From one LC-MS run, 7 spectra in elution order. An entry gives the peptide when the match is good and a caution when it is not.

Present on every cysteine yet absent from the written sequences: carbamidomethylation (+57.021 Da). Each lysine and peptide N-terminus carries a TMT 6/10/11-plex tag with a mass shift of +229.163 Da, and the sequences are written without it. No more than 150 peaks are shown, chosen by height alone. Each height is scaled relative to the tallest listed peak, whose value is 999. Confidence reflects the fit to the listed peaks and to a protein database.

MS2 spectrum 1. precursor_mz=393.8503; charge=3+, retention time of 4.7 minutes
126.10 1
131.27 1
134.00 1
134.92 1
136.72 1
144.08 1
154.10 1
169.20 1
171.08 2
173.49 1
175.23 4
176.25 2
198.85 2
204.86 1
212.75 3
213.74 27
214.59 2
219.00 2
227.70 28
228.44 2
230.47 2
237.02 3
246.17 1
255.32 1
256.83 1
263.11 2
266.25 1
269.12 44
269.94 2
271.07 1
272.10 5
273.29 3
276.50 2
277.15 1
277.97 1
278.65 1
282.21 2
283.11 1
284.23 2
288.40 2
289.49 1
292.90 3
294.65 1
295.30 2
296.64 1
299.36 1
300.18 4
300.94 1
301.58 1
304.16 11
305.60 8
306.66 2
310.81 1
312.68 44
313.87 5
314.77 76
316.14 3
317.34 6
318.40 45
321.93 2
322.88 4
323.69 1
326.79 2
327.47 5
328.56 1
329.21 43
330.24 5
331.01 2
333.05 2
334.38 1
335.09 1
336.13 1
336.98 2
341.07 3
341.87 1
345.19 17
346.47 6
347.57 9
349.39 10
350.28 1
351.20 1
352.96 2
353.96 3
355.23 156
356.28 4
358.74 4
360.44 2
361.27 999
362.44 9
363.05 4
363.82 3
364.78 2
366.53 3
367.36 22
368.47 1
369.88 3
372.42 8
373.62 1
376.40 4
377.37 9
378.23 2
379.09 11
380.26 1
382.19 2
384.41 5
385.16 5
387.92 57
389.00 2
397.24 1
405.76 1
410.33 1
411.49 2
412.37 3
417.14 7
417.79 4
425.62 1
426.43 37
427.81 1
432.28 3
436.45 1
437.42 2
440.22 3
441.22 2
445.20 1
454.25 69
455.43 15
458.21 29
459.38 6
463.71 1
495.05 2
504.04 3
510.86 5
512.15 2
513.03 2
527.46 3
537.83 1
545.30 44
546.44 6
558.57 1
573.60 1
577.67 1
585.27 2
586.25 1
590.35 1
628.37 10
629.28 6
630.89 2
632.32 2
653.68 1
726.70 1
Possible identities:
* SHT[+79.9663]SEGPR	0.80
* S[+79.9663]HTSEGPR	0.15
Localization is not certain.
Protein's organism: Mus musculus
Ion assignments, assuming the first: 329.21 y3 | 458.21 y4 | 545.30 y5 | 227.70 b2²⁺ | 318.40 b3²⁺ | 314.77 y6-H3PO4²⁺ | 269.12 b3-H3PO4²⁺ | 312.68 b4-H3PO4²⁺ | 361.27 prec-H3PO4³⁺ | 387.92 prec-H2O³⁺ | 459.38 y4 iso1 | 546.44 y5 iso1

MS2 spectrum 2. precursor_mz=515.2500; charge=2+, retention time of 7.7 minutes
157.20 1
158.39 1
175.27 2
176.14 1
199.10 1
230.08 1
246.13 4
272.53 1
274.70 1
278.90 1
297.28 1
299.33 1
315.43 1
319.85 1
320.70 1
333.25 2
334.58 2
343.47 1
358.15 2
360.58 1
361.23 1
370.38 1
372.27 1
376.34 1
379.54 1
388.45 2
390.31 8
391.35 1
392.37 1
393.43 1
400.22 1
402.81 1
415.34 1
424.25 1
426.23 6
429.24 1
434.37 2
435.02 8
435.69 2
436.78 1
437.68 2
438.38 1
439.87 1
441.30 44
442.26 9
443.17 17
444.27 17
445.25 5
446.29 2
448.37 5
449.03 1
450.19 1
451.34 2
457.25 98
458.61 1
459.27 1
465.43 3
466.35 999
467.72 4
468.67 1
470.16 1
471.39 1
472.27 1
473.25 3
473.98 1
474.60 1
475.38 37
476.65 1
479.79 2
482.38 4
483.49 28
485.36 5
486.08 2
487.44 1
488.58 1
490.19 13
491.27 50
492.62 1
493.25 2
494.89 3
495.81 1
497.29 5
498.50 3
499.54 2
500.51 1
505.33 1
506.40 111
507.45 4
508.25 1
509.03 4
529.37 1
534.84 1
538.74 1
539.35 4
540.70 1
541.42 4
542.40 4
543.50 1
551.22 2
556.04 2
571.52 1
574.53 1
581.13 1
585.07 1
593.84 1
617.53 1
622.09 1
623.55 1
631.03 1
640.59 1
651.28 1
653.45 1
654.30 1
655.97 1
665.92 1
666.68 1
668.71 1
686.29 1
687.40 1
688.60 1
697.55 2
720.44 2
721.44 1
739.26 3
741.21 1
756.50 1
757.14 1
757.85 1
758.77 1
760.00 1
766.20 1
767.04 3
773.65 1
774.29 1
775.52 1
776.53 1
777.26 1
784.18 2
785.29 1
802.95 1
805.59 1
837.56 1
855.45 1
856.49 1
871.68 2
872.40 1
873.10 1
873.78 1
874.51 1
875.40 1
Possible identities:
* AGT[+79.9663]TGSAR	0.55
Ion assignments: 491.27 y5 | 441.30 b3-H3PO4 | 466.35 prec-H3PO4²⁺ | 506.40 prec-H2O²⁺ | 442.26 b3-H3PO4 iso1

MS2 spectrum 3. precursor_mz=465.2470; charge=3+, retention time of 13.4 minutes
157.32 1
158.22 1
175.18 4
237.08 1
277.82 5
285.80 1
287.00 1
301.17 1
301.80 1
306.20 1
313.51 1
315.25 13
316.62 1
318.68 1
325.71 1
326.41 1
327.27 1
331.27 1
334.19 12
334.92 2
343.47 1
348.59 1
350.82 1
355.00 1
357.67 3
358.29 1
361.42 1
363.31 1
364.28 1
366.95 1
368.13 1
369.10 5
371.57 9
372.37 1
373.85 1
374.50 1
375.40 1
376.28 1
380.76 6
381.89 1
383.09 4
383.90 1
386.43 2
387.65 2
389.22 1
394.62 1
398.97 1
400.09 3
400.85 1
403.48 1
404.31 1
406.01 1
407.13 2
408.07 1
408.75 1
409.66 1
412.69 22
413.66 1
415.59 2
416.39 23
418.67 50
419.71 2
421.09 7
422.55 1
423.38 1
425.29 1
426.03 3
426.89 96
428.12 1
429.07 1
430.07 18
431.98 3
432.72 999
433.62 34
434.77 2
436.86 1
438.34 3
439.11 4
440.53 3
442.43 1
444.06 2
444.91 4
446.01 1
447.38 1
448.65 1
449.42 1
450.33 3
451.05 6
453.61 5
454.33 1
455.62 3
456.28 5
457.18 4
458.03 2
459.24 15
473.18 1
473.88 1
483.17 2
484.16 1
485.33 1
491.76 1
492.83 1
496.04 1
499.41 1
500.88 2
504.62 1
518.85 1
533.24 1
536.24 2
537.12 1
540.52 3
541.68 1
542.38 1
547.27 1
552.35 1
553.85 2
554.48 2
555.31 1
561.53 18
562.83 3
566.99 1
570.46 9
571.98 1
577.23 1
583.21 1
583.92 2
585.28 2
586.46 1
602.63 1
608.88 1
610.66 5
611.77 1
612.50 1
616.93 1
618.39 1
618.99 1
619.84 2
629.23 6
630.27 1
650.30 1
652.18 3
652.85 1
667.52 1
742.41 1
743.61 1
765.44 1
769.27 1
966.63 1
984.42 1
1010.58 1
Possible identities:
* RGGELPGS[+79.9663]RR	0.90
Theoretical neutral mass: 1392.7190 Da
Precursor error: +0.1 ppm
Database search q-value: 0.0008
Protein's organism: Mus musculus
Order taken from the database: R1-R10
Ion assignments: 426.89 y8-H3PO4²⁺ | 432.72 prec-H3PO4³⁺

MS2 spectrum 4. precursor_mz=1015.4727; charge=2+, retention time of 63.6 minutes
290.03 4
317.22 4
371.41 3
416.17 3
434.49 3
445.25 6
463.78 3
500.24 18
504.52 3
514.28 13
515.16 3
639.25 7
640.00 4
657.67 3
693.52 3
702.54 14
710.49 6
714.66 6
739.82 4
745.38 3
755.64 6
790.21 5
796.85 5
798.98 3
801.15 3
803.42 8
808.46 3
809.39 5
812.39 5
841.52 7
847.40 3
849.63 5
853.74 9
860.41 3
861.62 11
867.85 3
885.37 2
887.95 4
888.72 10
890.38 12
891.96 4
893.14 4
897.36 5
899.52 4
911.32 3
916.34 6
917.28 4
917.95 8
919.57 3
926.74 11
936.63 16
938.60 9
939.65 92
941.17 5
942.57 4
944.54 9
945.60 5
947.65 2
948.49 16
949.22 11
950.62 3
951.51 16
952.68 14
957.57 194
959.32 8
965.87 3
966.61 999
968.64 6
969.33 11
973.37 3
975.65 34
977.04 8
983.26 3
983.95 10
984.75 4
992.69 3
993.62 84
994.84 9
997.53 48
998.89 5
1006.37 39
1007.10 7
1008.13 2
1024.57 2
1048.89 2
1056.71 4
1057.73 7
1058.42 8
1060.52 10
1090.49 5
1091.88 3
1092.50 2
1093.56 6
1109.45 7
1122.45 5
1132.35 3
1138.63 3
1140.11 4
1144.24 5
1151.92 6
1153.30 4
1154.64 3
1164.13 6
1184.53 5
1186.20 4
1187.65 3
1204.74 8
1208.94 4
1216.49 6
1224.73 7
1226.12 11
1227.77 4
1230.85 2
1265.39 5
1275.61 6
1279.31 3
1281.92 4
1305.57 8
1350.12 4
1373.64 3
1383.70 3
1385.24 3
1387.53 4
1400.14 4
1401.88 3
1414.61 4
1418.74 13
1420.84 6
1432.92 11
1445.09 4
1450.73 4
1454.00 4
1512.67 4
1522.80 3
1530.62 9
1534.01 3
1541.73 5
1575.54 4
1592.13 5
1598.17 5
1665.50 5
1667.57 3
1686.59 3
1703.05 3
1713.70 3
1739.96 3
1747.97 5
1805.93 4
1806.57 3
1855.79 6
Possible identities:
* S[+79.9663]QSLTNSLSTSDTSHR	0.40
* SQS[+79.9663]LTNSLSTSDTSHR	0.35
* SQSLTNS[+79.9663]LSTSDTSHR	0.05
Localization is not certain.
Ion assignments, assuming the first: 966.61 prec-H3PO4²⁺ | 1006.37 prec-H2O²⁺

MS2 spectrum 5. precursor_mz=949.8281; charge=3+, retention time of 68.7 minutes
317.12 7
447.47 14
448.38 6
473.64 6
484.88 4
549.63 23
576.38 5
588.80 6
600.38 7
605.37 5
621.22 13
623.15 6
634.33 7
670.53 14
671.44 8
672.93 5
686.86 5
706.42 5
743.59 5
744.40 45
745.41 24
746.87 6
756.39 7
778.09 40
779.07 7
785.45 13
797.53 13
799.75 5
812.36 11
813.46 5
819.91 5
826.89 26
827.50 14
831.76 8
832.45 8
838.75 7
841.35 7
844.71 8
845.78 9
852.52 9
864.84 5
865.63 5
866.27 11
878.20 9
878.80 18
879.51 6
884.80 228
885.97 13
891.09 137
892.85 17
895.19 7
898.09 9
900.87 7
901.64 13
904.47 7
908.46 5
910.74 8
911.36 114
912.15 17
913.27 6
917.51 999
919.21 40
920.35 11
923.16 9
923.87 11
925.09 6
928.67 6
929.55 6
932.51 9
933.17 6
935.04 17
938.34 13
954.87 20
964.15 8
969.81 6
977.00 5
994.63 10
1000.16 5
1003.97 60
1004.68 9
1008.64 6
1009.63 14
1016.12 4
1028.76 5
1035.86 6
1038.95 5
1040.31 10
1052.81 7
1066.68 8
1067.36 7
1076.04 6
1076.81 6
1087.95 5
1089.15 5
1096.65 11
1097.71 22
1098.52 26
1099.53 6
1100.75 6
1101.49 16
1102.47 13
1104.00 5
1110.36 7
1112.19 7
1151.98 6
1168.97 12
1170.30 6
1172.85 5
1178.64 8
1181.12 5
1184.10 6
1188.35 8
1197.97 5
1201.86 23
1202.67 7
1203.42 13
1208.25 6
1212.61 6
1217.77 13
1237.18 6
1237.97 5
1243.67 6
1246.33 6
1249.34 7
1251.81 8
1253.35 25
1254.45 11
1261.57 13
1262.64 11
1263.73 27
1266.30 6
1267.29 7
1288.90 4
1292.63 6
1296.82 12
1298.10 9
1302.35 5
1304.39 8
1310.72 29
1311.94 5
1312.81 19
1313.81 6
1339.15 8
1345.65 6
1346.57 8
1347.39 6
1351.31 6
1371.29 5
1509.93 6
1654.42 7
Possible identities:
* SPGEAKS[+79.9663]PSEAKS[+79.9663]PAEAK	0.50
* S[+79.9663]PGEAKSPSEAKS[+79.9663]PAEAK	0.35
Localization is not certain.
Protein's organism: Mus musculus
Ion assignments, assuming the first: 744.40 y5 | 911.36 y6 | 826.89 y11²⁺ | 778.09 y11-H3PO4²⁺ | 1097.71 b7-H3PO4 | 549.63 b7-H3PO4²⁺ | 1003.97 b13-H3PO4²⁺ | 917.51 prec-H3PO4³⁺ | 745.41 y5 iso1

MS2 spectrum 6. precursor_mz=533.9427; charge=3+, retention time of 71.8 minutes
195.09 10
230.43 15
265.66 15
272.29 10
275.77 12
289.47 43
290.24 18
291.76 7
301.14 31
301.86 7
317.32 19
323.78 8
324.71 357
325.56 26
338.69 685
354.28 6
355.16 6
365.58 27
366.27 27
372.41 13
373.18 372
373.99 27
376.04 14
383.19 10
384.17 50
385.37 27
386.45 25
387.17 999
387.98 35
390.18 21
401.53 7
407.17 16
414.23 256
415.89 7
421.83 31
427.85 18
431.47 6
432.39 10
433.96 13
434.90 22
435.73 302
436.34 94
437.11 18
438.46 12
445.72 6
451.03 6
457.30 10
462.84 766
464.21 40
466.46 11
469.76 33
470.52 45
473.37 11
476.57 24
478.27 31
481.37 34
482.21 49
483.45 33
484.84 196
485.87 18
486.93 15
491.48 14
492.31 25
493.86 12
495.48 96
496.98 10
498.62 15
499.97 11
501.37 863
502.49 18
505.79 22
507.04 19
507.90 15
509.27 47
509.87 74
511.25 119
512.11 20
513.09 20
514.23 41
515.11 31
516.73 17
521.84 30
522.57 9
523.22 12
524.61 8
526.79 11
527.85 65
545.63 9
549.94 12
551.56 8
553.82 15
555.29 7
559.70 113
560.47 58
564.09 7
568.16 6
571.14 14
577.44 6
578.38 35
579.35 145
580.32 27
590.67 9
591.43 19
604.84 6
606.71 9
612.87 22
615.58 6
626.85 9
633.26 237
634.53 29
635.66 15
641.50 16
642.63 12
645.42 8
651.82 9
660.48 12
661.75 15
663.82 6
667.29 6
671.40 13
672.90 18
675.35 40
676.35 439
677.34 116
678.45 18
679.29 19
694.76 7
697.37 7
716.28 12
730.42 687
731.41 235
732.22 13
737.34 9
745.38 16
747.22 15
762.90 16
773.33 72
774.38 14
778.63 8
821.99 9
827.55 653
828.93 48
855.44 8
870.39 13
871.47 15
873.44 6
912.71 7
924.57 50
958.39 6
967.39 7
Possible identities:
* AT[+79.9663]PPPPPPPTYR	0.99
Theoretical neutral mass: 1598.8061 Da
Precursor error: +0.1 ppm
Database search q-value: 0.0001
Protein's organism: Mus musculus
Order taken from the database: P8-R12
Ion assignments: 633.26 y5 | 730.42 y6 | 827.55 y7 | 414.23 y7²⁺ | 924.57 y8 | 462.84 y8²⁺ | 511.25 y9²⁺ | 559.70 y10²⁺ | 301.14 b1 | 482.21 b2 | 579.35 b3 | 676.35 b4 | 773.33 b5 | 435.73 b6²⁺ | 384.17 b2-H3PO4 | 464.21 b2-H2O | 481.37 b3-H3PO4 | 578.38 b4-H3PO4 | 675.35 b5-H3PO4 | 387.17 b6-H3PO4²⁺ or b5²⁺ | 501.37 prec-H3PO4³⁺ | 580.32 b3 iso1 | 677.34 b4 iso1 | 731.41 y6 iso1 | 774.38 b5 iso1

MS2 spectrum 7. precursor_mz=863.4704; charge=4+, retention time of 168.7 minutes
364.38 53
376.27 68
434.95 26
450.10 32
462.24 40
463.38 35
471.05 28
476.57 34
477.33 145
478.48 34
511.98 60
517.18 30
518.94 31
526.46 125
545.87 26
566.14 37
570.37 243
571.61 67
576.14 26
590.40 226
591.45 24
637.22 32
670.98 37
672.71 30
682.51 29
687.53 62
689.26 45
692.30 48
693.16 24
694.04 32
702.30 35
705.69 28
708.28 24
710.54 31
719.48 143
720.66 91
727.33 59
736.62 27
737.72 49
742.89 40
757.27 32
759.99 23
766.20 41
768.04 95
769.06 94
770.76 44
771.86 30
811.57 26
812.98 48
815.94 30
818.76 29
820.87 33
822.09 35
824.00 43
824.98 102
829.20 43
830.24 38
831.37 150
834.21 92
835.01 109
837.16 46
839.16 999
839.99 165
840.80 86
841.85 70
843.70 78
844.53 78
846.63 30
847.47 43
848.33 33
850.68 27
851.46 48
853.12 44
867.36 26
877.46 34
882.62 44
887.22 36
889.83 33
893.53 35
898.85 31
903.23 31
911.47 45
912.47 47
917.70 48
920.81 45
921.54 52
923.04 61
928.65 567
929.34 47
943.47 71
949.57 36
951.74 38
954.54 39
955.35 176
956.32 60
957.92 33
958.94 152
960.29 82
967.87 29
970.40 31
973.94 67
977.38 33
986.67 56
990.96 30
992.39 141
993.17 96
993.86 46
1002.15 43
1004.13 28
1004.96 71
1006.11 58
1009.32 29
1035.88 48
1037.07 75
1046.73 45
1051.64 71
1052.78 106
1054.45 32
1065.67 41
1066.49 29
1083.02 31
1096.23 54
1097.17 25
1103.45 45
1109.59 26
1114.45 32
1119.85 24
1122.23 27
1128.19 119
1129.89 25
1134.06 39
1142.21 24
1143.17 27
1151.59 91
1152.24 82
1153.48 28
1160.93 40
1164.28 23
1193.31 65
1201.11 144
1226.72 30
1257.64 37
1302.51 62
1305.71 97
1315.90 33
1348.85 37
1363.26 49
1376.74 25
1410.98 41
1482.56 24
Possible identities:
* LSAS[+79.9663]PQEVGKPYLESFQPNLHITK	0.85
* LS[+79.9663]ASPQEVGKPYLESFQPNLHITK	0.10
Localization is not certain.
Theoretical neutral mass: 3449.8568 Da
Precursor error: -1.3 ppm
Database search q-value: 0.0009
Protein's organism: Mus musculus
Order taken from the database: L1-S4, P5-Q6, E7-K10, P11-L13, E14-Q17, P18-H21
Ion assignments, assuming the first: 376.27 y1 | 477.33 y2 | 590.40 y3 | 1051.64 y7 | 526.46 y7²⁺ | 958.94 y14²⁺ | 928.65 y20³⁺ | 893.53 b6 | 955.35 b13²⁺ | 1201.11 b17²⁺ | 992.39 b22³⁺ | 570.37 b4-H3PO4 | 719.48 b10-H3PO4²⁺ | 768.04 b11-H3PO4²⁺ | 1151.59 b17-H3PO4²⁺ | 839.16 prec-H3PO4⁴⁺ | 478.48 y2 iso1 | 591.45 y3 iso1

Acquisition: The sample analysed here came from Mus musculus. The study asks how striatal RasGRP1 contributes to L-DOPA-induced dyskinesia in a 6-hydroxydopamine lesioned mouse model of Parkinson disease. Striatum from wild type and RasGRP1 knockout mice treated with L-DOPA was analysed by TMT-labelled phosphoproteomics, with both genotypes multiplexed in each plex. Sample details: material: striatum; treatment: L-DOPA; extract: phosphopeptide enrichment (Fe-NTA). Proteins were subjected to digestion with trypsin. Acquired on Orbitrap Fusion with CID. The fragment scans are low resolution (about ±0.5 m/z).